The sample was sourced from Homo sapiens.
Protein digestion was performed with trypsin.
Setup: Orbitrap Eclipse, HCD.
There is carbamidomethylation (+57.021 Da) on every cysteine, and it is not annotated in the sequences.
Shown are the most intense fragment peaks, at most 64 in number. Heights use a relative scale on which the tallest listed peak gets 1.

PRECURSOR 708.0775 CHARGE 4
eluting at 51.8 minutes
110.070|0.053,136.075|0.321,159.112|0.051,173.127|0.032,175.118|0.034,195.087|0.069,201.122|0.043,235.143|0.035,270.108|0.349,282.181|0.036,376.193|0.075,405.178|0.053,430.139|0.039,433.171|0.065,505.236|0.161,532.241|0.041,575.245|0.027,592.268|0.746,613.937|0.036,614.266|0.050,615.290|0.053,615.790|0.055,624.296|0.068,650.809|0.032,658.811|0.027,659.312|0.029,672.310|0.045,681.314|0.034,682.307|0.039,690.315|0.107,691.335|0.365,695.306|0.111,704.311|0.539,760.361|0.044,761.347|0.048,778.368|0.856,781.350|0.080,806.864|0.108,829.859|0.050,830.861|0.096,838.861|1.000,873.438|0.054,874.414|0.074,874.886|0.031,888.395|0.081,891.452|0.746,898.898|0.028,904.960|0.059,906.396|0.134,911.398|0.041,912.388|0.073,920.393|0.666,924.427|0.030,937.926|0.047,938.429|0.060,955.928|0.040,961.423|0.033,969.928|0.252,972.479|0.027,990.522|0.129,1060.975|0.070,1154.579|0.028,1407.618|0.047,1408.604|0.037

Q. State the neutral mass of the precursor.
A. 2828.281 Da, where the mass equals 4 times (m/z − 1.00728).

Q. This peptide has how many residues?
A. Peptide length = 25 residues.

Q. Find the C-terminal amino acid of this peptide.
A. Arginine, i.e. R.

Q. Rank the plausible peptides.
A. HGM(ox)FLVRDSSTCPGDYVLSVSENSR, confident

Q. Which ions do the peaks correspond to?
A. 110.070 immonium H | 136.075 immonium Y | 173.127 internal-LS-CO | 175.118 y1 | 195.087 b2 | 201.122 internal-LS | 270.108 internal-PGD | 376.193 y3 | 430.139 internal-CPGD | 433.171 internal-PGDY | 505.236 y4 | 532.241 internal-PGDYV | 575.245 y5-NH3 | 592.268 y5 | 613.937 b16 3+ | 614.266 b16 3+ isotope | 615.290 b11-H2O 2+ | 615.790 b11-H2O 2+ isotope | 624.296 b11 2+ | 691.335 y6 | 695.306 b12-H2O 2+ | 704.311 b12 2+ | 760.361 y7-H2O | 761.347 y7-NH3 | 778.368 y7 | 781.350 b14 2+ | 829.859 b15-H2O 2+ | 838.861 b15 2+ | 873.438 y8-H2O | 891.452 y8 | 920.393 b16 2+ | 961.423 b17-NH3 2+ | 969.928 b17 2+ | 972.479 b8 | 990.522 y9 | 1060.975 b19-H2O 2+ | 1407.618 b12